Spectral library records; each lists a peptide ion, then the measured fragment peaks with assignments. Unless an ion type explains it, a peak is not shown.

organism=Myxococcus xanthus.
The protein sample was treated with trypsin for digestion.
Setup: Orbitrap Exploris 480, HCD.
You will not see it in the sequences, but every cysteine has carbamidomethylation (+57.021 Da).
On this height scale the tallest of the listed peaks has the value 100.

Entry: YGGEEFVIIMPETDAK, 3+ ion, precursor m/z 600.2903
330.664 13 y6(2+)
333.180 4 y3
396.184 4 y7(2+)
407.156 6 b4
434.226 12 y4
443.175 15 PETD internal
514.216 6 PETDA internal
536.201 6 b5
563.272 6 y5
642.313 4 y6-18
660.318 100 y6
683.268 12 b6
754.345 5 a7
782.337 31 b7
791.361 39 y7
895.414 21 b8
904.442 24 y8
1017.533 8 y9
Conf.: 0.99

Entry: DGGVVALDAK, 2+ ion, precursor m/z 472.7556
256.163 2 GVV internal
300.156 7 ALD internal
301.151 26 a4
308.686 3 y6(2+)
311.135 3 b4-18
329.145 22 b4
333.177 15 y3
371.190 5 ALDA internal
399.226 5 VALD internal
446.263 14 y4
499.291 2 y5-18
517.298 49 y5
616.366 100 y6
715.435 12 y7
772.460 11 y8
Conf.: 0.99

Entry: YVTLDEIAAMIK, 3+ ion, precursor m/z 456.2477
260.198 37 y2
263.139 18 b2
274.122 27 AAM internal
330.166 13 TLD internal
364.183 21 b3
391.240 16 y3
462.275 31 y4
533.311 100 y5
703.336 11 b6-18
721.339 14 b6
Conf.: 0.99